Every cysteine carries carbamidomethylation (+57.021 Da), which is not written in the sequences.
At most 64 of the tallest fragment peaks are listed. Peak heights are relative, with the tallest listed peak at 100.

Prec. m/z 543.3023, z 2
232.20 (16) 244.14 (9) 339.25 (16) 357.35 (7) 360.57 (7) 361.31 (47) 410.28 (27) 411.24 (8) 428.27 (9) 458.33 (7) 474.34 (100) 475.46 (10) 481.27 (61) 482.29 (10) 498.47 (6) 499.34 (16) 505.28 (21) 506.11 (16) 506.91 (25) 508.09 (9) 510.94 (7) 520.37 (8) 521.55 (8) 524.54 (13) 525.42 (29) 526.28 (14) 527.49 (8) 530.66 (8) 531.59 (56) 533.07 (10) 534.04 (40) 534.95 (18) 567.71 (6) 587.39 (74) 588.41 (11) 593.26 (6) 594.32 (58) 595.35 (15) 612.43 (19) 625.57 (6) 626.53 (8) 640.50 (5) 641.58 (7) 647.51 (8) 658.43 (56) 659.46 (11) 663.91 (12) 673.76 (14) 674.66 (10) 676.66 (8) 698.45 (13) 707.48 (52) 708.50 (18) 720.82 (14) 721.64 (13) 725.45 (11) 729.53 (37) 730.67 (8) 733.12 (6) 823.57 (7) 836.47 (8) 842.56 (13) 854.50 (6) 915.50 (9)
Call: ENLAALLEGR
Match confidence: very strong
PTMs: none | Elemental formula: C46H80N14O16 | Calculated monoisotopic mass: 1084.5877 Da | Error: +2.2 ppm | Backbone bonds with an ion: 7 of 9 | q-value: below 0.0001 | Protein: Uncharacterized protein (A0A8W8LLD9) | Organism: Magallana gigas | Order taken from the database: E1-N2, G9-R10
Fragment ions:
y2: 232.20
y3: 361.31
y4: 474.34
y5: 587.39
y6: 658.43
y7: 729.53
y8: 842.56
b2: 244.14
b3: 357.35
b4: 428.27
b5: 499.34
b6: 612.43
b7: 725.45
b8: 854.50
y6-H2O: 640.50
y6-NH3: 641.58
b3-H2O: 339.25
b4-H2O: 410.28
b5-H2O: 481.27
b6-H2O: 594.32
b7-H2O: 707.48
b8-H2O: 836.47
prec-H2O++: 534.04
y4 M+1: 475.46
y5 M+1: 588.41
y6 M+1: 659.46
y7 M+1: 730.67

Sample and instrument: This sample is of Magallana gigas origin. Recorded for this sample: material: gill mitochondria; extract: phosphoprotein-enriched mitochondrial proteins. Peptides were produced with trypsin as the protease. Fragment m/z values are accurate only to about 0.5.